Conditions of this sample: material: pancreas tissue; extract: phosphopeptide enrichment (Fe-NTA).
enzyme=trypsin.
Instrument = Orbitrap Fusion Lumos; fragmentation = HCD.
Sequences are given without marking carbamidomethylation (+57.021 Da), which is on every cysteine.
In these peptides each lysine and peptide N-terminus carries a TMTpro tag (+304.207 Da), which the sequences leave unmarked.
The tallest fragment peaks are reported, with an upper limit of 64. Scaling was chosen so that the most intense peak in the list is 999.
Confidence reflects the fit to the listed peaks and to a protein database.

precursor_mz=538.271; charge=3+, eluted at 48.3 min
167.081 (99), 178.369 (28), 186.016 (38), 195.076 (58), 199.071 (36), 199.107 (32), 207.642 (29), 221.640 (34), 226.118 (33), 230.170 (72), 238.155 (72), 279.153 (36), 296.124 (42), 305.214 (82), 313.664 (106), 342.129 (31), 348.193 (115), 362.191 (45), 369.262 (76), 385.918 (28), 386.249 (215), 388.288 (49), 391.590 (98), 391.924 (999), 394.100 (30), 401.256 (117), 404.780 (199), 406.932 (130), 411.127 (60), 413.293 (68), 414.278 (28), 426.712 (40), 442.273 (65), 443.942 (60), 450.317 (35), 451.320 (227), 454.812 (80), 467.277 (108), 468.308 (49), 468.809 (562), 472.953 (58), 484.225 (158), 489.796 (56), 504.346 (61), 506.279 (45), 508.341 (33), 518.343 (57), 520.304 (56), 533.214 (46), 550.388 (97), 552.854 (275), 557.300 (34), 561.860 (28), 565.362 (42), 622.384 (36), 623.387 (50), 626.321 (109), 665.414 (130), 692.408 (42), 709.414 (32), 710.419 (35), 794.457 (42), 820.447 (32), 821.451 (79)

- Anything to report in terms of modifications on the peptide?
  Yes. On the peptide: phosphorylation on S5 and phosphorylation on S8.

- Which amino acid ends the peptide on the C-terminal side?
  Serine, S.

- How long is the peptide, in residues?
  Residue count: 8.

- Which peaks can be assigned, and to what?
  186.016 = y1 +S[Phospho]; 411.127 = y3 +PQ; 369.262 = b1++ +K; 404.780 = b2++ +A; 468.809 = b3++ +Q; 518.343 = b4++ +V; 394.100 = y3-NH3; 552.854 = b5-H3PO4++; 665.414 = b7-H3PO4++; 305.214 = tag ion

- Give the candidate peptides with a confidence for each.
  1. KAQVS[Phospho]PQS[Phospho] (confident, 99%)